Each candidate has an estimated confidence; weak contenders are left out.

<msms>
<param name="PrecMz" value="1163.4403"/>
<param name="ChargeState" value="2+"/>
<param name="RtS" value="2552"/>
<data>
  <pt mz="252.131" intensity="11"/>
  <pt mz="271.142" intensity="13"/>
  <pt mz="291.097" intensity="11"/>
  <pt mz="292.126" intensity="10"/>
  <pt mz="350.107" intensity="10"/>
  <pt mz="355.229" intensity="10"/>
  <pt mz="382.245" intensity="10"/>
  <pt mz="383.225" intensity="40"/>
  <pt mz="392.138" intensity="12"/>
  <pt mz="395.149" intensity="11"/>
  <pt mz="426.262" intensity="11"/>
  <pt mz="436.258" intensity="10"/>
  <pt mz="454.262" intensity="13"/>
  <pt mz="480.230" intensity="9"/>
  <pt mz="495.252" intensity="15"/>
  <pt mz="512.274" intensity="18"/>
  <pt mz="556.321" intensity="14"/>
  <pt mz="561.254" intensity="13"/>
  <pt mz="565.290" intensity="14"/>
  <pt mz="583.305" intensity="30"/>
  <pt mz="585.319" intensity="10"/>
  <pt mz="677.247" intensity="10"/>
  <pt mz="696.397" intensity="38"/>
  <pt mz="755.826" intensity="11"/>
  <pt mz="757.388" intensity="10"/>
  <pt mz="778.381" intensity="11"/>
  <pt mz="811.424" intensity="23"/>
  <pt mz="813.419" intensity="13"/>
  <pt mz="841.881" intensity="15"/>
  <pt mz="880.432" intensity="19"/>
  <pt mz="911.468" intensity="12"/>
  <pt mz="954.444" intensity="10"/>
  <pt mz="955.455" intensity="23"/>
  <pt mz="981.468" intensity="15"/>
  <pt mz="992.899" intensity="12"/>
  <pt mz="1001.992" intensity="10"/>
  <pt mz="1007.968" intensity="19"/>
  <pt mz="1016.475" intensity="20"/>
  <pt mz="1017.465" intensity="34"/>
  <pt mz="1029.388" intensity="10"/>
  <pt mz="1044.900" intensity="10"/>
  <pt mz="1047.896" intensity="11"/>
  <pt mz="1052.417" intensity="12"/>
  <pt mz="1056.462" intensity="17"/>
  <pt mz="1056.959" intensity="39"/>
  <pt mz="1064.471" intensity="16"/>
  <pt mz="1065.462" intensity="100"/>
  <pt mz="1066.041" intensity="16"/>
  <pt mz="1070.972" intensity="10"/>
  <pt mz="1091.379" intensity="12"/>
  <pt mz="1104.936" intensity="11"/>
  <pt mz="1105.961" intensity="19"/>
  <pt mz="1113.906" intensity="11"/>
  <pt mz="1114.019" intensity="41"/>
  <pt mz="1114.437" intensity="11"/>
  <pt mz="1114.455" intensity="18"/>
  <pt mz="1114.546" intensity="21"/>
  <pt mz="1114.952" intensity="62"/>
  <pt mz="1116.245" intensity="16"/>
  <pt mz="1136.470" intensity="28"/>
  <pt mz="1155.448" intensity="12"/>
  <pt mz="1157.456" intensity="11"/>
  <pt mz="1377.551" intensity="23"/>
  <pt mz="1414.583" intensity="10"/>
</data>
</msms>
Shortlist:
1. APTLAELDS(+79.97)S(+79.97)ESEEET(+79.97)LHK	0.65
2. APTLAELDS(+79.97)S(+79.97)ES(+79.97)EEETLHK	0.15
These differ only in where the modification sits.
Measured neutral mass: 2324.866 Da
Fragment ions for the leading candidate: b4 (383.23), b7 (696.40), b6 (583.31), b8 (811.42), b9-H3PO4 (880.43), p-H3PO4^2+ (1114.46), b6-H2O (565.29), b5 (454.26), y8 (1052.42), b3-H2O (252.13), y8-H3PO4 (954.44), a4 (355.23), b5-H2O (436.26)

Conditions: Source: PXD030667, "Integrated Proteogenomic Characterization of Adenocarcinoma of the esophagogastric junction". Sample species: Homo sapiens. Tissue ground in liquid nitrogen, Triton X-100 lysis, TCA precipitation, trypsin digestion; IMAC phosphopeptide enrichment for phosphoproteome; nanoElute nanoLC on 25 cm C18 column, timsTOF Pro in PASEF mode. Protein digestion was performed with trypsin.